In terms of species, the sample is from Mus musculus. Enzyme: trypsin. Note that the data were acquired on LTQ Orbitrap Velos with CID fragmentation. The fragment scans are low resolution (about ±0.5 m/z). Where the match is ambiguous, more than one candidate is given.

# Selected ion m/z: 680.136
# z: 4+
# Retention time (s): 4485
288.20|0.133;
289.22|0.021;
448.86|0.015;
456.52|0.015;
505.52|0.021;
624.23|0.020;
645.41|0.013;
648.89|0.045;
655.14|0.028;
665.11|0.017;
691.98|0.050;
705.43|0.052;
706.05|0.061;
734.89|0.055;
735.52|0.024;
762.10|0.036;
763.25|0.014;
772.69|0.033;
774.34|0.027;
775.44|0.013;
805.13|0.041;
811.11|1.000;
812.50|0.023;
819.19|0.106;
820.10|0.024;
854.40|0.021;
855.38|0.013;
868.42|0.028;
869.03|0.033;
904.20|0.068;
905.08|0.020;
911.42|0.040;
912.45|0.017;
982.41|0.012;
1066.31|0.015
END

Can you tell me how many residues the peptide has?
The peptide has 19 residues.

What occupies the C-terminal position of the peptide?
Arginine (R)

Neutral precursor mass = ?
With 1.00728 as the proton mass, (m/z − 1.00728) × 4 = 2716.515 Da.

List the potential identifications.
(tmt)-K(tmt)PLVLC(nem)GDLNVAHEEIDLR
Confidence: 99%

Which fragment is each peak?
- 288.20: y2
- 774.34: y6
- 655.14: y11^2
- 505.52: b5^2
- 762.10: b9^2
- 819.19: b10^2
- 904.20: b12^2
- 811.11: b17^3
- 775.44: y6+i

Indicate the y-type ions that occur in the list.
y2, y6 and y11.

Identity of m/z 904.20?
The ion b12^2 accounts for m/z 904.20: the first 12 residues (KPLVLCGDLNVA), charge 2+.

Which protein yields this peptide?
DNA repair nuclease/redox regulator APEX1 (Apex1, P28352), residues 202 to 220.

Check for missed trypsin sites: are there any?
No.